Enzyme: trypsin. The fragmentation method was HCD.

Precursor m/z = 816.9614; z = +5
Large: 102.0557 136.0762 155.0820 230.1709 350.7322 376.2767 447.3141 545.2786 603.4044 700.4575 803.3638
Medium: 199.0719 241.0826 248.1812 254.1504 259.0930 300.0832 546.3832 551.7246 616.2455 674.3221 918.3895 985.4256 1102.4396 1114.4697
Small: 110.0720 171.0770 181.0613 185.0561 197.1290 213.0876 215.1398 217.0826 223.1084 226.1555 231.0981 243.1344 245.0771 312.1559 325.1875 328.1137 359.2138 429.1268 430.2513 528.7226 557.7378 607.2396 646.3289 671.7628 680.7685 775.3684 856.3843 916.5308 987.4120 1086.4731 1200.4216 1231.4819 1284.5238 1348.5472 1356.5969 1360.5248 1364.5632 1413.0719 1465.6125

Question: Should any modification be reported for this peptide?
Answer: Yes, this peptide has a TMT 6/10/11-plex tag on the N-terminus, phosphorylation on S7 and a TMT 6/10/11-plex tag on K31.

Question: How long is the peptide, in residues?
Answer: Peptide length = 31 residues.

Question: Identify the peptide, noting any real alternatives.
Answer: (+229.16)-EADEEDS(+79.97)DEETSYPERSEQEEELESEPGVAK(+229.16)
Posterior probability: 0.99

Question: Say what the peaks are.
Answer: 102.0557 imm E, 136.0762 imm Y, 155.0820 int(PG), 199.0719 int(SE-H2O), 213.0876 int(ET-H2O), 215.1398 int(EL-CO), 217.0826 int(SE), 230.1709 cleaved tag, 231.0981 int(ET), 241.0826 int(EE-H2O), 243.1344 int(EL), 245.0771 int(DE), 254.1504 int(PGV), 259.0930 int(EE), 325.1875 int(PGVA), 350.7322 y5^2, 359.2138 b1, 376.2767 y1, 430.2513 b2, 447.3141 y2, 545.2786 b3, 546.3832 y3, 603.4044 y4, 646.3289 a4, 674.3221 b4, 700.4575 y5, 775.3684 a5, 803.3638 b5, 916.5308 y7, 918.3895 b6, 987.4120 b7-H3PO4, 1102.4396 b8-H3PO4, 1200.4216 b8, 1231.4819 b9-H3PO4, 1348.5472 b21-H3PO4^2, 1360.5248 b10-H3PO4, 1413.0719 b22-H3PO4^2

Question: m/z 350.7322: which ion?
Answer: That's y5^2 at m/z 350.7322, in other words the last 5 residues (PGVAK), charge 2+.

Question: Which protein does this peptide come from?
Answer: Mitochondrial transcription rescue factor 1 (Mtres1, Q9CQF4), residues 100 to 130.

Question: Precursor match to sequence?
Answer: By calculation the m/z is 816.9557, which means an error of +7.0 ppm.

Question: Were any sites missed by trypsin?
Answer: Missed sites: 1, after R16.